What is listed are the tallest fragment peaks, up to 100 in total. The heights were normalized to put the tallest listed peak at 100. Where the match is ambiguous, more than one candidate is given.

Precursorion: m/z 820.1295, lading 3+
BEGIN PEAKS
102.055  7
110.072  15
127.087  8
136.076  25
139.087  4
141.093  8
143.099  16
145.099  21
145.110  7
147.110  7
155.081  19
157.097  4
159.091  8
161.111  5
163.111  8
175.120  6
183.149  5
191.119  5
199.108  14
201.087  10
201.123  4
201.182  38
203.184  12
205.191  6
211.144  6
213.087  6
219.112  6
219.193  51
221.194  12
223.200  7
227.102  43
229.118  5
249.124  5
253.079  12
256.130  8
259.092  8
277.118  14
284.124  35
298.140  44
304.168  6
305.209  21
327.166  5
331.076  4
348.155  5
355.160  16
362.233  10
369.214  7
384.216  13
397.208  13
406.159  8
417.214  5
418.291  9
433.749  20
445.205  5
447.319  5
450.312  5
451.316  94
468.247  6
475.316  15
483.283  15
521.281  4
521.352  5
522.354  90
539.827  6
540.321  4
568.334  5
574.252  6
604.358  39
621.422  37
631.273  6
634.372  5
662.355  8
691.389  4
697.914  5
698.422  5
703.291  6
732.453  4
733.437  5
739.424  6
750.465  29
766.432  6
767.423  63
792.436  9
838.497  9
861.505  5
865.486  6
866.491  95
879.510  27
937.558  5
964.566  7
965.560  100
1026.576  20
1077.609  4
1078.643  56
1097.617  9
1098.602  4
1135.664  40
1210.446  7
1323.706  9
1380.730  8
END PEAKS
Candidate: [+304.2054]-GIEYVVLGPEAFEEVAK[+304.2054]
Confidence in the match: almost certain, 99%
Modified residues: an iTRAQ 8-plex tag on the N-terminus and an iTRAQ 8-plex tag on K17 | Formula: C100[13C]14H180N24[15N]2O33 | Monoisotopic mass: 2457.3617 Da | Mass error: +2.0 ppm | Share of listed intensity explained: 69% | Backbone bonds with an ion: 15 of 16 | Measured neutral mass: 2457.367 Da | Stretches of unproven order: P9-E10
Fragment matches: 451.316 y1+ | 522.354 y2+ | 621.422 y3+ | 750.465 y4+ | 879.510 y5+ | 1026.576 y6+ | 1097.617 y7+ | 1323.706 y9+ | 662.355 y9++ | 1380.730 y10+ | 362.233 b1+ | 475.316 b2+ | 604.358 b3+ | 767.423 b4+ | 866.491 b5+ | 965.560 b6+ | 1078.643 b7+ | 1135.664 b8+ | 732.453 y4-H2O+ | 733.437 y4-NH3+ | 447.319 a2+ | 739.424 a4+ | 838.497 a5+ | 937.558 a6+ | 127.087 internal-GP-CO | 155.081 internal-GP | 191.119 internal-AF-CO | 199.108 internal-PE-CO | 201.087 internal-EA | 201.123 internal-EV-CO | 219.112 internal-AF | 227.102 internal-PE | 229.118 internal-EV | 249.124 internal-FE-CO | 259.092 internal-EE | 277.118 internal-FE | 284.124 internal-GPE | 298.140 internal-PEA | 348.155 internal-EAF | 355.160 internal-GPEA | 397.208 internal-LGPE | 406.159 internal-FEE | 445.205 internal-PEAF | 574.252 internal-PEAFE | 703.291 internal-PEAFEE | 102.055 Imm-E | 136.076 Imm-Y

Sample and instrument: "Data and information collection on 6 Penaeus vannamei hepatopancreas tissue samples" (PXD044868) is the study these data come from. In terms of species, the sample is from Penaeus vannamei. The sample: material: hepatopancreas; treatment: white spot syndrome virus infection; time: 12 h post infection. Protease: trypsin. Spectra were acquired on Q Exactive HF.